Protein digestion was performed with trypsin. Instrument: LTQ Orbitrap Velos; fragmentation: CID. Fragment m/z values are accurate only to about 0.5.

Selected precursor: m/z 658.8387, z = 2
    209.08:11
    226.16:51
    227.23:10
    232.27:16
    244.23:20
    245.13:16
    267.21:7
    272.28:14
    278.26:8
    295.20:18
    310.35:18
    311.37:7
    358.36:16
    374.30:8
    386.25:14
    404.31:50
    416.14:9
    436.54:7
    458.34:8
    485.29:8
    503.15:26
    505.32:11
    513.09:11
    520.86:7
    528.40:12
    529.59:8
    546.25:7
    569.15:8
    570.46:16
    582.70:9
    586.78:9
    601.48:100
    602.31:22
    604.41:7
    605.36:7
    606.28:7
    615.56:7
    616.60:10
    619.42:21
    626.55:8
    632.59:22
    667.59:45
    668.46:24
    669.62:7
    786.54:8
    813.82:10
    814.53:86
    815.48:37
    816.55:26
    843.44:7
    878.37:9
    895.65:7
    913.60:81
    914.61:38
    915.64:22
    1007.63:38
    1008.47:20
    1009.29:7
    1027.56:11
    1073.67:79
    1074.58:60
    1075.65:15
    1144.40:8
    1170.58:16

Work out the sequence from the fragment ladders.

At charge 2+, a precursor m/z of 658.8387 gives a neutral mass of 1315.663 Da.

Here is the y series, read from the C-terminus and starting from water plus a proton (19.018):
y2 310.35: +291.33 = a gap that could be C(+57.02) + M, or K/Q + Y
y4 570.46: +260.11 = a gap that could be E + M, or F + L/I, or L/I + M(+15.99), or P + Y
y5 667.59: +97.13 = P
y6 814.53: +146.94 = F
y7 913.60: +99.07 = V
y8 1073.67: +160.07 = C(+57.02)
MH+ - last y ion: 243.00 = a gap that could be D + K/Q, or E + N, or G + W, or R + S

b series, reading in from the N-terminus, initial value a proton (1.007):
b2 244.23: +243.22 = a gap that could be D + K/Q, or E + N, or G + W, or R + S
b3 404.31: +160.08 = C(+57.02)
b 1007.63: +603.32 = a gap, left open
b 1170.58: +162.95 = Y
From the end of the b ladder to the whole peptide (MH+, less water): 128.08 = K/Q

Sequence with mass gaps: [243.22 Da]C(cam)VFP[260.11 Da]Y(K/Q).

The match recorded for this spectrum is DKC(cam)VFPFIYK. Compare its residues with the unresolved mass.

DK accounts for the 243.22 gap (calc. 243.122).
FI accounts for the 260.11 gap (calc. 260.152).
Peptide mass: 1315.663 Da (calculated).

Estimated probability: 99%
Labelled peaks:
y2	310.35
y4	570.46
y5	667.59
y6	814.53
y7	913.60
y8	1073.67
y9++	601.48
b2	244.23
b3	404.31
b6++	374.30
b8	1007.63
b9	1170.58
y7-H2O	895.65
b2-H2O	226.16
b3-H2O	386.25
b4-H2O	485.29
y5 M+1	668.46
y6 M+1	815.48
y7 M+1	914.61
b8 M+1	1008.47
y8 M+1	1074.58